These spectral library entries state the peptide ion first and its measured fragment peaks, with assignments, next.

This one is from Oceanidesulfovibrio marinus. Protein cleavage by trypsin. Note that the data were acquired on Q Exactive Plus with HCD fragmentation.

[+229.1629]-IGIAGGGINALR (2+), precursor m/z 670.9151
110.071	37	?
112.112	136	?
158.092	37	y(1)-17
175.119	197	y(1)
176.159	25	?
183.186	29	?
211.180	609	?
230.170	255	whole tag
239.175	667	?
248.180	30	?
271.176	29	y(2)-17
288.203	70	y(2)
315.259	77	a(1)
338.243	85	?
343.253	104	b(1)
376.275	80	?
395.265	232	?
400.275	57	b(2)
466.302	59	?
473.328	999	?
474.283	27	?
513.360	51	b(3)
527.316	34	?
584.396	33	b(4)
588.354	77	?
639.392	79	?
755.463	37	b(7)
757.428	38	y(8)
773.435	108	?
828.468	57	y(9)
874.483	85	?
945.520	29	?
998.574	114	y(11)
1002.540	91	?
1052.511	26	?
1053.622	33	b(10)
1101.611	67	?
1111.658	25	?
1182.691	61	?
1183.703	73	?
Estimated probability: 99%

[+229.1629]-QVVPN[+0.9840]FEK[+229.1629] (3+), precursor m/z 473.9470
102.055	81	imm E
110.072	437	?
120.081	614	imm F
136.076	217	?
166.053	97	?
169.133	109	?
175.119	182	?
181.097	85	?
185.092	92	int PN[+0.9840]-28
199.108	122	?
213.087	307	int PN[+0.9840]
230.170	694	whole tag
248.180	101	?
263.106	582	?
310.139	148	?
329.711	112	?
343.254	128	?
358.228	361	b(1)
376.275	999	y(1)
384.725	276	?
432.736	95	y(5)^2
457.297	752	b(2)
463.250	154	?
485.328	97	?
487.307	97	y(2)-18
490.288	220	?
505.318	434	y(2)
523.344	251	?
556.365	406	b(3)
616.352	84	?
622.412	88	?
636.427	109	?
644.344	119	?
652.387	223	y(3)
654.402	141	?
658.416	108	?
686.410	161	?
767.413	111	y(4)
768.445	144	b(5)
864.466	163	y(5)
Estimated probability: 98%

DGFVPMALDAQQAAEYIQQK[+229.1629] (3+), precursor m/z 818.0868
101.071	42	imm Q
120.081	976	imm F
136.075	300	imm Y
201.087	64	int AE
201.105	53	int PM-28
229.100	76	int PM
230.170	79	whole tag
240.097	42	?
242.150	42	int IQ
249.160	50	?
257.124	45	int QQ
275.102	91	?
292.128	83	a(3)
300.137	156	int PMA
307.694	110	?
320.123	999	b(3)
376.275	471	y(1)
385.226	40	?
391.197	47	a(4)
413.221	79	int PMAL
419.192	150	b(4)
463.722	47	?
487.306	84	y(2)-17
504.333	454	y(2)
528.247	191	int PMALD
599.282	51	int PMALDA
614.382	54	y(3)-18
615.365	157	y(3)-17
632.392	604	y(3)
727.342	74	?
745.476	226	y(4)
855.401	80	?
908.538	165	y(5)
926.440	66	?
997.477	51	?
1037.581	98	y(6)
1108.618	130	y(7)
1126.517	80	?
1179.655	97	y(8)
1307.715	40	y(9)
Estimated probability: 99%

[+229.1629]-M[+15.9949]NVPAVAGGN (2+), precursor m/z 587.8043
110.072	30	?
112.112	46	?
133.061	157	y(1)
173.055	44	y(2)-17
175.119	117	?
190.082	71	y(2)
230.170	157	whole tag
247.103	59	y(3)
248.180	147	?
276.166	81	?
281.664	28	?
295.661	45	?
318.140	36	y(4)
344.188	38	?
376.275	55	?
379.706	31	?
425.768	34	?
451.244	34	?
457.275	70	?
471.272	161	?
507.299	32	?
526.318	33	b(3)-64
538.304	29	?
538.807	343	?
545.339	30	?
552.304	34	?
552.804	292	?
555.302	79	?
555.804	999	p-64^2
562.320	28	a(3)
565.977	35	?
574.325	176	?
590.315	107	b(3)
683.373	35	?
742.919	27	?
758.406	94	b(5)
857.474	35	b(6)
952.473	38	?
953.476	40	?
956.483	29	?
Estimated probability: 90%

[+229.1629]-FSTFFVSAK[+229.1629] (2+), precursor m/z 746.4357
101.071	91	?
110.071	178	?
120.081	445	imm F
136.075	209	?
175.119	222	?
176.159	80	?
213.086	76	?
220.997	76	?
230.170	999	whole tag
248.180	157	?
329.192	227	?
343.254	95	?
349.242	90	a(1)
376.275	922	y(1)
377.238	222	b(1)
433.295	96	?
447.311	266	y(2)
464.269	119	b(2)
473.327	247	?
485.276	82	?
489.359	98	?
518.347	101	?
534.344	261	y(3)
556.365	167	?
565.318	95	b(3)
576.352	93	?
615.363	101	?
633.413	127	y(4)
647.388	78	?
712.386	81	b(4)
725.045	76	?
773.425	97	?
777.978	84	?
780.481	103	y(5)
859.453	144	b(5)
922.467	100	?
958.523	114	b(6)
1115.633	112	y(8)
1333.731	181	?
1337.739	94	?
Estimated probability: 99%